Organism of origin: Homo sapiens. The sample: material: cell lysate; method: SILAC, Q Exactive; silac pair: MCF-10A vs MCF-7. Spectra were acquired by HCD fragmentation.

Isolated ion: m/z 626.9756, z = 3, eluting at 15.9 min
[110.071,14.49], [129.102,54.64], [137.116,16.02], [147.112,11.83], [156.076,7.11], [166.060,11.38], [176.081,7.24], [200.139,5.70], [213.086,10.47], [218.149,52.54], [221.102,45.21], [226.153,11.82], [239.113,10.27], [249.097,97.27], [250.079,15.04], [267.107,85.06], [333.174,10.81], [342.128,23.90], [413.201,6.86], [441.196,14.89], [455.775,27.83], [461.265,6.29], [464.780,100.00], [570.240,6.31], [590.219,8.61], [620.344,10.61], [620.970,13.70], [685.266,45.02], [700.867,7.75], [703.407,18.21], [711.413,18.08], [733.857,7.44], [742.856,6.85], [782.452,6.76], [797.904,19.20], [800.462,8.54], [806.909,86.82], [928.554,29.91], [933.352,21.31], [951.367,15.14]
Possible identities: {"EHPDEVEDPKNKKDAK": "99%"}
Mods: none; Elemental formula: C79H127N23O30; Explained intensity: 85%; Cleavages seen: 8 of 15; Protein match: Small acidic protein (SMAP, O00193); Organism: Homo sapiens
Fragment annotation:
- 464.78: y8++
- 249.10: b2-H2O
- 806.91: y14++
- 267.11: b2
- 129.10: y1-H2O
- 218.15: y2
- 685.27: int(PDEVED)
- 928.55: y8
- 455.78: y8-H2O++
- 342.13: int(PDE)
- 933.35: b8-H2O
- 797.90: y14-H2O++
- 703.41: y6
- 711.41: int(PKNKKD)
- 951.37: b8
- 441.20: int(PDEV)
- 110.07: immonium H
- 620.97: p-H2O+++
- 147.11: y1
- 226.15: int(PK)
- 333.17: y3
- 213.09: int(PD)
- 239.11: a2
- 590.22: b5-H2O
- 700.87: y12++
- 570.24: int(PDEVE)
- 461.27: y4
- 200.14: y2-H2O